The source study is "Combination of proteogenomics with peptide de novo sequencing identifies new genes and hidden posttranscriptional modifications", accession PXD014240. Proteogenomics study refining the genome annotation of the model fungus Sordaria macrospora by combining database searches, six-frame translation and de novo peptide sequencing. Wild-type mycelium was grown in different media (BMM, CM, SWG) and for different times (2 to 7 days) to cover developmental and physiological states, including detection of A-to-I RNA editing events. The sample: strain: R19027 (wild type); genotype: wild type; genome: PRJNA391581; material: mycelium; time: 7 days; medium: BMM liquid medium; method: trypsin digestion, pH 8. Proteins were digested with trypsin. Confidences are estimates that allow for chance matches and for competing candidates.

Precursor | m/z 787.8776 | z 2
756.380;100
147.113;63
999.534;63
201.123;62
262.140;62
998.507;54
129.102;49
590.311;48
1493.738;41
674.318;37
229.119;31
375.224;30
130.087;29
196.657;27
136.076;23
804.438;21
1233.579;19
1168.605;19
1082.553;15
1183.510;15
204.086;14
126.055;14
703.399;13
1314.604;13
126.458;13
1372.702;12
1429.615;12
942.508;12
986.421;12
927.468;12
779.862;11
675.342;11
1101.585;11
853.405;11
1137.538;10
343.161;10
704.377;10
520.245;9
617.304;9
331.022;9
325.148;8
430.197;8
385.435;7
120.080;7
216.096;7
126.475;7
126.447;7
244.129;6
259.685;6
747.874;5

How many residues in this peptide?
Residue count: 14.

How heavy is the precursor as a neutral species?
It is 1573.741 Da, since (m/z − 1.00728) × 2 gives that value.

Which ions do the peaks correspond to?
y1-H2O (129.102) | y1-NH3 (130.087) | y1 (147.113) | a2 (201.123) | SQ internal (216.096) | b2 (229.119) | y2-H2O (244.129) | y2 (262.140) | b3-H2O (325.148) | b3 (343.161) | y3 (375.224) | b4 (430.197) | y5 (590.311) | y6 (703.399) | y7 (804.438) | b11-NH3 (1183.510)

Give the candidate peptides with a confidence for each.
  DLNSM(ox)GHTLSQLDK: firm

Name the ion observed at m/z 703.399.
The identity of the m/z 703.399 peak is y6: the last 6 residues (LSQLDK), charge 1+.

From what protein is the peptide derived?
Uncharacterized protein (SMACR_05521, A0A8S8ZW50), residues 123 to 136.